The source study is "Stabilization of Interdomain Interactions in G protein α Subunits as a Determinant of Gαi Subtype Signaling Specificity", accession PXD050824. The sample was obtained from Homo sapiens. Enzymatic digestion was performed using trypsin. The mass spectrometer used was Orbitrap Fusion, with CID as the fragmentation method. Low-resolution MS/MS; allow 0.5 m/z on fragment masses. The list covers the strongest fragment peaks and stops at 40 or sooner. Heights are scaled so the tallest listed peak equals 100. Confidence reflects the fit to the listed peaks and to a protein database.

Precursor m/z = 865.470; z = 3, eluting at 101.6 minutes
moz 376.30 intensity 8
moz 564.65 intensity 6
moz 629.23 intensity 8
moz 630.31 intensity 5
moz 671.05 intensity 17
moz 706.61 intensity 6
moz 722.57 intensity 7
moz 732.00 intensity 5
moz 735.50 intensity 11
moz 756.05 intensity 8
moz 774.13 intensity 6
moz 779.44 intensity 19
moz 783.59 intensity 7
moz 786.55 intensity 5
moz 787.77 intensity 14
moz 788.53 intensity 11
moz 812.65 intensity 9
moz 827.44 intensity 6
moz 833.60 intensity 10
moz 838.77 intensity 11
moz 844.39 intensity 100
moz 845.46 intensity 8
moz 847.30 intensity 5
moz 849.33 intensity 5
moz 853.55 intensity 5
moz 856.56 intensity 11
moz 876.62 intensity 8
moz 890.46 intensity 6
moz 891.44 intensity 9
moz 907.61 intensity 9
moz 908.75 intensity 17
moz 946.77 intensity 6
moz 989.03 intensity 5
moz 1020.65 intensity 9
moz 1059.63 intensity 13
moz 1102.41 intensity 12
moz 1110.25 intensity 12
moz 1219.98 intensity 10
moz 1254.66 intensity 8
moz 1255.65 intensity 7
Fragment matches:
- y1 +K[+229.1629], 376.30
- y6, 779.44
- y7 +Q, 907.61
- y8 +L, 1020.65
- y14²⁺, 847.30
- b10²⁺, 787.77
- b11²⁺ +L, 844.39
- b12²⁺ +Q, 908.75
- b17²⁺, 1110.25
- y7-NH3, 890.46
Call: [+229.1629]-SDK[+229.1629]LPEEM[+15.9949]GLLQGSSGDK[+229.1629] 90%
Calculated mass: 2593.3878 Da
Matched intensity: 45%
From protein: Cell surface glycoprotein MUC18 (MCAM, P43121)
Position in protein: 614-631
Order taken from the database: S1-L4, P5-L10, G13-D17